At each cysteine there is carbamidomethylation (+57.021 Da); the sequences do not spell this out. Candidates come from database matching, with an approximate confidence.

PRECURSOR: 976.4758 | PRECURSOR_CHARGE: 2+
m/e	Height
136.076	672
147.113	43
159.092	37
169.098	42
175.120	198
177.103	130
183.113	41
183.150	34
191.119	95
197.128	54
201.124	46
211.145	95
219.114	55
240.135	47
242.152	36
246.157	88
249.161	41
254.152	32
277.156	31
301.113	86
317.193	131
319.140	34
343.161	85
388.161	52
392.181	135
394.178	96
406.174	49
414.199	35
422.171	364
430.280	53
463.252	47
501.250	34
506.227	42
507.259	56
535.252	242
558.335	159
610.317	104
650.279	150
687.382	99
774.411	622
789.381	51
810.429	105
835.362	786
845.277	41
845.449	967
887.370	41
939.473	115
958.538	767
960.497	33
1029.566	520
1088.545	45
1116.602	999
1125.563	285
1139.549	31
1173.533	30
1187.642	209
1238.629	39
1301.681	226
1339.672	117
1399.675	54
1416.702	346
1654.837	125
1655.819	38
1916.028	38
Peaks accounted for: y1 +K = 147.11 | y5 = 463.25 | y6 +F = 610.32 | y8 +SI = 810.43 | y9 +E = 939.47 | y10 +W = 1125.56 | y11 +L = 1238.63 | y12 +T = 1339.67 | b2 +AF = 219.11 | y2-NH3 = 201.12 | a2 = 191.12 | imm(Y) = 136.08 | imm(W) = 159.09
Call: AFSGSYTLWESIFSSAAK
How sure: 99%
Modifications: none
Elemental formula: C91H130N20O28
Intensity explained: 17%
Bond coverage: 9 of 17
Protein: Homoserine dehydrogenase (BJF96_g3036, A0A2J8CAD4)
Residues: 123-140
Organism: Verticillium dahliae

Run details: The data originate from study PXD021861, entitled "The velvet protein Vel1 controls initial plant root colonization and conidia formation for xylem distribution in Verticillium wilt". Source organism: Verticillium dahliae JR2. Conditions of this sample: strain: JR2; material: mycelium; medium: potato dextrose medium; time: 72 h growth; extract: GFP-Trap affinity pull-down. The enzyme used for digestion was trypsin. Spectra from Q Exactive HF. Charge deconvolution was applied to those fragments whose charge was readable.